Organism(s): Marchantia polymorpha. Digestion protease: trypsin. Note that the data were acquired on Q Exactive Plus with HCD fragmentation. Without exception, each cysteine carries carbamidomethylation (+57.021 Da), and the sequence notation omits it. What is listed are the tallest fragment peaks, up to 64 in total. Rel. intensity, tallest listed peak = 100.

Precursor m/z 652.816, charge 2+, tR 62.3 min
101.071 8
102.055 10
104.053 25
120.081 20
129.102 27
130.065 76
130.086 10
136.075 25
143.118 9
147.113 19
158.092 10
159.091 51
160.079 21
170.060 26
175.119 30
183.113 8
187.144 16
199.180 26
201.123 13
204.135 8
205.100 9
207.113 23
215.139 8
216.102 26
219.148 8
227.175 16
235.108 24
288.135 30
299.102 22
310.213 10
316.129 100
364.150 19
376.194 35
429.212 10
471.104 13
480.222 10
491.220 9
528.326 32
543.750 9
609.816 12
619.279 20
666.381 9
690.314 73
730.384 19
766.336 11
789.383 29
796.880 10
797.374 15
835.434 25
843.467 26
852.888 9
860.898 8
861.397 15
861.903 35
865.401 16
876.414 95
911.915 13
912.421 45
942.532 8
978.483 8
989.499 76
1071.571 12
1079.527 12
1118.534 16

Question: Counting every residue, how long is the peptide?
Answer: The peptide is 12 residues long.

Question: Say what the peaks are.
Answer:
ion	m/z
b2+	316.129
y9+	876.414
y10+	989.499
y7+	690.314
immonium W	159.091
y4+	376.194
a2+	288.135
y1+	175.119
y8+	789.383
y6+	619.279
y11+	1118.534
b7-NH3+	797.374
IS internal	201.123
y1-NH3+	158.092
b3+	429.212
immonium E	102.055
y5+	491.220
IS-H2O internal	183.113
immonium Q	101.071

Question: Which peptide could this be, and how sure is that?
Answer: {"WEISVAQDGSGR": "99%"}

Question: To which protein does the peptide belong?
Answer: Pectinesterase (AXG93_4461s1120, A0A176WRG9), residues 8 to 19; the same sequence is also encoded elsewhere (other genes: 1).